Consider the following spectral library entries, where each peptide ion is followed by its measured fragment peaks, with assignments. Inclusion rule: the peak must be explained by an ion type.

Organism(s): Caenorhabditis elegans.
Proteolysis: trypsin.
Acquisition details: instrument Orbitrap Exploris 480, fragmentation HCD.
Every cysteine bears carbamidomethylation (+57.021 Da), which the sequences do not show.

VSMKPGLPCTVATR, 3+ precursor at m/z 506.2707
[
175.118/50% <y1>
187.107/38% <b2>
347.202/48% <y3>
402.702/86% <y7(2+)>
547.319/91% <y5>
600.319/40% <b6>
695.384/43% <b7-H2O>
707.352/77% <y6>
713.398/73% <b7>
804.401/86% <y7>
1071.557/100% <y10>
]
Confidence: 99%

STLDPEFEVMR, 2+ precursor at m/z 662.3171
[
120.080/9% <immonium F>
161.091/16% <a2>
171.075/9% <b2-H2O>
175.118/11% <y1>
189.086/27% <b2>
284.159/16% <b3-H2O>
417.198/9% <b4>
454.219/26% <y7(2+)>
681.333/13% <y5>
907.430/100% <y7>
1022.458/24% <y8>
1135.539/12% <y9>
]
Confidence: 99%

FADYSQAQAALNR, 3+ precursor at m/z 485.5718
[
120.080/76% <immonium F>
136.075/100% <immonium Y>
175.119/34% <y1>
191.116/13% <a2>
219.113/14% <b2>
251.102/17% <int. YS>
272.134/17% <y2-NH3>
334.136/15% <b3>
402.243/19% <y3>
473.281/41% <y4>
544.315/74% <y5>
672.379/29% <y6>
743.413/21% <y7>
]
Confidence: 99%

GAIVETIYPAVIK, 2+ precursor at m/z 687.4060
[
129.101/27% <y1-H2O>
130.086/12% <y1-NH3>
136.075/10% <immonium Y>
143.117/64% <int. AV-CO>
147.112/32% <y1>
171.112/52% <int. AV>
185.164/51% <int. IV-CO>
201.122/10% <int. VE-CO>
213.159/39% <int. IV>
214.157/11% <a3>
229.118/16% <int. VE>
242.149/100% <b3>
260.196/43% <y2>
268.165/15% <int. PAV>
313.223/14% <a4>
341.218/16% <b4>
359.266/9% <y3>
381.250/13% <int. PAVI>
431.227/9% <int. YPAV>
527.354/71% <y5>
557.823/10% <y10-H2O(2+)>
690.417/72% <y6>
803.501/32% <y7>
904.546/68% <y8>
1015.575/13% <y9-H2O>
1033.586/83% <y9>
1132.651/33% <y10>
]
Confidence: 99%

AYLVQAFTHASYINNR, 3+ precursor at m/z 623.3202
[
120.080/11% <immonium F>
136.075/72% <immonium Y>
175.118/6% <y1>
200.102/6% <int. QA>
207.112/100% <a2>
228.134/10% <int. VQ>
235.107/65% <b2>
249.158/4% <int. YL-CO>
277.154/6% <int. YL>
299.169/6% <int. VQA>
341.218/5% <int. LVQ>
348.189/23% <b3>
403.203/6% <y3>
487.741/12% <y8(2+)>
516.286/8% <y4>
538.265/5% <y9(2+)>
611.800/11% <y10(2+)>
647.318/22% <y11(2+)>
679.350/8% <y5>
702.338/16% <y12-H2O(2+)>
702.834/43% <y12-NH3(2+)>
711.347/29% <y12(2+)>
760.881/35% <y13(2+)>
766.381/24% <y6>
808.424/4% <y14-H2O(2+)>
817.421/28% <y14(2+)>
820.396/4% <y7-NH3>
837.417/31% <y7>
974.476/21% <y8>
1075.523/19% <y9>
]
Confidence: 99%

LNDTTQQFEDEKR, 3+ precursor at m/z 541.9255
[
120.080/47% <immonium F>
175.118/58% <y1>
200.139/23% <a2>
211.106/21% <b2-NH3>
217.080/15% <int. DT>
228.133/32% <b2>
230.076/21% <int. ND>
230.112/26% <int. TQ>
303.212/34% <y2>
432.257/33% <y3>
446.183/15% <int. DTTQ>
467.220/16% <y7-H2O(2+)>
531.749/51% <y8-NH3(2+)>
547.279/40% <y4>
590.781/38% <y9(2+)>
641.305/27% <y10(2+)>
656.283/47% <b6-NH3>
676.320/67% <y5>
690.299/20% <y11-NH3(2+)>
698.822/35% <y11(2+)>
699.318/38% <y11(2+) iso1>
747.334/41% <y12-NH3(2+)>
755.839/45% <y12(2+)>
823.390/100% <y6>
933.432/18% <y7-H2O>
934.433/35% <y7-NH3>
951.444/69% <y7>
1180.559/29% <y9>
]
Confidence: 99%